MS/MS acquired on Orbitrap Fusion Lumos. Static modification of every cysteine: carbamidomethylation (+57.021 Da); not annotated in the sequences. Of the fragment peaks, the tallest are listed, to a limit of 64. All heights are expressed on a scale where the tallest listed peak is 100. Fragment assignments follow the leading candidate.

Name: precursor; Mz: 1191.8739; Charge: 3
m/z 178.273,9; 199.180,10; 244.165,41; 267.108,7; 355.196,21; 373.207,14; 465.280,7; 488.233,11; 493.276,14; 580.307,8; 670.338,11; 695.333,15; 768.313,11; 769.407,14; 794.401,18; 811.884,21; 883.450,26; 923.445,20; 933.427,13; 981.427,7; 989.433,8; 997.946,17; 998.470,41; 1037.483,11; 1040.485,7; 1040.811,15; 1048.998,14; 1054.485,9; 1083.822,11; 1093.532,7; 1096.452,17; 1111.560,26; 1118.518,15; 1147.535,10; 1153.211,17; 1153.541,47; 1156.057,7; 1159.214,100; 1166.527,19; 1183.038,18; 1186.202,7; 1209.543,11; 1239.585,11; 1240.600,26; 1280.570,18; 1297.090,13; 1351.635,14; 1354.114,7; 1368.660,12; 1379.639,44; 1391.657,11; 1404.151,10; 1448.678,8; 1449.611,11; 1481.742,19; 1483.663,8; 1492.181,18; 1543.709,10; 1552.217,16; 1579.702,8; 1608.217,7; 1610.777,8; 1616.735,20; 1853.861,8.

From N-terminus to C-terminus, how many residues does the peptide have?
Residues: 30.

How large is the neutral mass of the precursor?
Neutral mass = 3 × (m/z − 1.00728) = 3572.600 Da.

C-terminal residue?
K = lysine.

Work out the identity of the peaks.
244.165 y2
373.207 y3
488.233 y4
768.313 y6
981.427 y8
1096.452 y9
1209.543 y10
493.276 b4
580.307 b5
695.333 b6
794.401 b7
923.445 b8
1037.483 b9
1166.527 b10
1280.570 b11
1379.639 b12
811.884 b14 2+
933.427 b16 2+
997.946 b17 2+
1054.485 b18 2+
1118.518 b19 2+
1183.038 b20 2+
1239.585 b21 2+
1297.090 b22 2+
1354.114 b23 2+
355.196 y3-H2O
670.338 y6-H3PO4
769.407 y7-H3PO4
883.450 y8-H3PO4
998.470 y9-H3PO4
1111.560 y10-H3PO4
1240.600 y11-H3PO4
1368.660 y12-H3PO4
1449.611 y12-NH3
1481.742 y13-H3PO4
1610.777 y14-H3PO4
1853.861 y16-H3PO4
1048.998 y18-H3PO4 2+
1492.181 y26-H3PO4 2+
989.433 b17-NH3 2+
1552.217 b27-H3PO4 2+
1616.735 b28-H3PO4 2+
199.180 a2
465.280 a4
1351.635 a12
1159.214 p-H3PO4 3+
1186.202 p-NH3 3+
267.108 int EH

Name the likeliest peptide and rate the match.
IIEHSDVENENVKDNEELQEIDNVS[Phospho]LDEPK
Reliability: 0.99
Could also be: nothing close

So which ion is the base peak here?
m/z 1159.214 corresponds to p-H3PO4 3+, i.e. the whole peptide after loss of phosphoric acid.

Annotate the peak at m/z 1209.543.
Ion y10 is the peak at m/z 1209.543: the last 10 residues (IDNVSLDEPK), charge 1+.

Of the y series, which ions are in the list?
y2, y3, y4, y6, y8, y9 and y10.